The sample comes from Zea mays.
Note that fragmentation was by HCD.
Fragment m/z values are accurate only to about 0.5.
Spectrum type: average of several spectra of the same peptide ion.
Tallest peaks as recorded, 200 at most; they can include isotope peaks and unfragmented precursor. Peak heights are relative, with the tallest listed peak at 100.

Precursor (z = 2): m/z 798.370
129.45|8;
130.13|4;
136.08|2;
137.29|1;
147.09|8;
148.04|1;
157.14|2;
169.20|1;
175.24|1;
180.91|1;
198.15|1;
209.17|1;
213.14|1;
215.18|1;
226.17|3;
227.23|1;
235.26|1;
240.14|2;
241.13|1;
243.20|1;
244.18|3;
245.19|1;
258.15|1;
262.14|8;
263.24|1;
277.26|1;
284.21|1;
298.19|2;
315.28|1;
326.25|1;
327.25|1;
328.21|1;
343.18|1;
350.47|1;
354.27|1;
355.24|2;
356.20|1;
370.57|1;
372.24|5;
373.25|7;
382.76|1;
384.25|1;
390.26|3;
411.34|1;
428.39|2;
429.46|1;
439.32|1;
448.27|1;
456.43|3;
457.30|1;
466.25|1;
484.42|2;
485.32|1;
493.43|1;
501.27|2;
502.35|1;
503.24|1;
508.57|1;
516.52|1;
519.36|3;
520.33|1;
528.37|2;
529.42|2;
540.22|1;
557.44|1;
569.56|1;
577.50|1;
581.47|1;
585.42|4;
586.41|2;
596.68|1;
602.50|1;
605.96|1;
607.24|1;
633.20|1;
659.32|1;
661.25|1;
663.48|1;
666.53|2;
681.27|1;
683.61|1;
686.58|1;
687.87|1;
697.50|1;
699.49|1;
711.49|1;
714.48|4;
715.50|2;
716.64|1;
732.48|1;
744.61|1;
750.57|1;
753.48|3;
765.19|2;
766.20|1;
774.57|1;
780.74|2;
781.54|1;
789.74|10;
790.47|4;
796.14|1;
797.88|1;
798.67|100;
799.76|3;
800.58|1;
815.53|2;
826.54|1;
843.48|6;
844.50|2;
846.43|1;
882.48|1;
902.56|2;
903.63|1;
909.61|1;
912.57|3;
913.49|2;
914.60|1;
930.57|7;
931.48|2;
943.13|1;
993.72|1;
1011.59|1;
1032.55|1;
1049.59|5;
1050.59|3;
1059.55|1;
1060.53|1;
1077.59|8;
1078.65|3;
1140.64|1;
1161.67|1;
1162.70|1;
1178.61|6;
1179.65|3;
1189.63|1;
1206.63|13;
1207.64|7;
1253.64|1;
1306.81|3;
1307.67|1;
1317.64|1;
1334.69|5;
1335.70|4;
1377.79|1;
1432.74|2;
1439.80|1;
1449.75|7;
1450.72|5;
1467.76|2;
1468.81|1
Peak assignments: 147.09 -> y1 +K | 262.14 -> y2 +D | 390.26 -> y3 +Q | 519.36 -> y4 +E | 666.53 -> y5 +F | 753.48 -> y6 +S | 882.48 -> y7 +E | 1011.59 -> y8 +E | 1140.64 -> y9 +E | 1253.64 -> y10 +I | 1439.80 -> y11 +W | 343.18 -> b2 +RW | 456.43 -> b3 +I | 585.42 -> b4 +E | 714.48 -> b5 +E | 843.48 -> b6 +E | 930.57 -> b7 +S | 1077.59 -> b8 +F | 1206.63 -> b9 +E | 1334.69 -> b10 +Q | 1449.75 -> b11 +D | 130.13 -> y1-NH3 | 244.18 -> y2-H2O | 372.24 -> y3-H2O | 373.25 -> y3-NH3 | 501.27 -> y4-H2O | 326.25 -> b2-NH3 | 439.32 -> b3-NH3 | 697.50 -> b5-NH3 | 826.54 -> b6-NH3 | 912.57 -> b7-H2O | 1059.55 -> b8-H2O | 1189.63 -> b9-NH3 | 1317.64 -> b10-NH3 | 1432.74 -> b11-NH3 | 315.28 -> a2 | 428.39 -> a3 | 557.44 -> a4 | 815.53 -> a6 | 902.56 -> a7 | 789.74 -> precursor-H2O++ | 520.33 -> y4 isotope | 586.41 -> b4 isotope | 715.50 -> b5 isotope | 844.50 -> b6 isotope | 931.48 -> b7 isotope | 1078.65 -> b8 isotope | 1207.64 -> b9 isotope | 1335.70 -> b10 isotope | 1450.72 -> b11 isotope
Sequence: RWIEEESFEQDK - 99%
Modifications: none
Chemical formula: C70H102N18O25
Monoisotopic mass: 1594.7264 Da